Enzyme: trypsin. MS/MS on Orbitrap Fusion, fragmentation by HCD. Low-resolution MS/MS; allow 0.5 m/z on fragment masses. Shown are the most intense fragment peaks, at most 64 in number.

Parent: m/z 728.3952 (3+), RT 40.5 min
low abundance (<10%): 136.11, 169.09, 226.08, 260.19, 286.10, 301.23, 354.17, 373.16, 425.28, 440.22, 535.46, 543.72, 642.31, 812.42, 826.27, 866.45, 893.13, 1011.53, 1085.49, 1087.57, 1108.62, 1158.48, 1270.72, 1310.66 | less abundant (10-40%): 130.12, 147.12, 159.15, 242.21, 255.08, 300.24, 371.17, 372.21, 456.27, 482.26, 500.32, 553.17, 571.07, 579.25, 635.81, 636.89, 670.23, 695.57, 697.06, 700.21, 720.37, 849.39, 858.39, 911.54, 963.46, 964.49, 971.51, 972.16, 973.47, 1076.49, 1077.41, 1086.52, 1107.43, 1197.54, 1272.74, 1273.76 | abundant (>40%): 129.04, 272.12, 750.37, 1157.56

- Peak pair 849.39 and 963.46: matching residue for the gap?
  gap=114.07; residue=asparagine (N); residue mass=114.04

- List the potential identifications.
  LKPDEGGDVPVLNVSYKPQK 99%

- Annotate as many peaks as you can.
  147.12 y1 | 372.21 y3 | 500.32 y4 | 750.37 y6 | 849.39 y7 | 963.46 y8 | 1076.49 y9 | 1272.74 y11 | 971.51 y18^2+ | 242.21 b2 | 812.42 b8 | 911.54 b9 | 456.27 b9^2+ | 1107.43 b11 | 129.04 y1-H2O | 354.17 y3-H2O | 482.26 y4-H2O or y8^2+ | 136.11 immonium Y | 373.16 y3 iso1 | 964.49 y8 iso1 | 1108.62 b11 iso1 | 1273.76 y11 iso1

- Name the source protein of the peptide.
  ATP-binding cassette sub-family E member 1 (abce1.S, Q7ZWZ3), residues 396 to 415 (not unique: other genes encoding it, 1).

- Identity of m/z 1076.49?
  Peak at m/z 1076.49, assigned y9: the last 9 residues (LNVSYKPQK), charge 1+.